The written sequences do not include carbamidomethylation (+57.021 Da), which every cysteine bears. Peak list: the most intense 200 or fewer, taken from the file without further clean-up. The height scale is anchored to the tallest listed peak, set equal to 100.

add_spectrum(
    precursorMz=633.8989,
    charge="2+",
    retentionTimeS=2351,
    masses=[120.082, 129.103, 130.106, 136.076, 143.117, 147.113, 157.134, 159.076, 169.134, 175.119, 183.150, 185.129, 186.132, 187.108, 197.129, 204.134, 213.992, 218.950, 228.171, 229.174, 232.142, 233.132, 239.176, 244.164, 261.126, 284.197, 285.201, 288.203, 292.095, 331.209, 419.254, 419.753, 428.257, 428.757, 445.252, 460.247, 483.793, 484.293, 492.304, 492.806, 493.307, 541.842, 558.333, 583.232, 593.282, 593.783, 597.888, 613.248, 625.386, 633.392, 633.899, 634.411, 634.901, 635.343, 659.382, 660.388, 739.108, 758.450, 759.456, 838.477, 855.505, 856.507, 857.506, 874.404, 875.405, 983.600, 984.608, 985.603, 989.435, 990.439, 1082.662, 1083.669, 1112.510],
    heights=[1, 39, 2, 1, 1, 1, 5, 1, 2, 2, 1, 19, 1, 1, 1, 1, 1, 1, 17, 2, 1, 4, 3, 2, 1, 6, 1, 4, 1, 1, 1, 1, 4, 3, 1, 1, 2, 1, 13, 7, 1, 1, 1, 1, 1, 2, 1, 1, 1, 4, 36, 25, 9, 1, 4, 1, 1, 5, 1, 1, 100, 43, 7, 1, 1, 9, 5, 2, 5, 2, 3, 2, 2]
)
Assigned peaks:
mz,ion
157.134,a2+
169.134,internal PV-CO
175.119,y1+
185.129,b2+
186.132,b2+ 13C
197.129,internal PV
228.171,internal VK
229.174,internal VK 13C
232.142,y2+
284.197,b3+
285.201,b3+ 13C
331.209,y3+
419.254,y8-H2O++
428.257,y8++
428.757,y8++ 13C
445.252,y4+
483.793,y9-NH3++
484.293,y9-NH3++ 13C
492.304,y9++
492.806,y9++ 13C
493.307,y9++ 13C2
541.842,y10++
558.333,y5+
625.386,precursor-NH3++
633.899,precursor++
659.382,y6+
660.388,y6+ 13C
758.450,y7+
759.456,y7+ 13C
838.477,y8-NH3+
855.505,y8+
856.507,y8+ 13C
857.506,y8+ 13C2
983.600,y9+
984.608,y9+ 13C
985.603,y9+ 13C2
1082.662,y10+
1083.669,y10+ 13C
Top candidate: ALVKPVTINVGR [almost certain]
Formula: C57H103N17O15
Precursor mass error: +1.0 ppm
Share of listed intensity explained: 73%
Cleavages seen: 10 of 11
Organism: Homo sapiens

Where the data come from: Sampled organism(s): Homo sapiens. Fragmentation by HCD.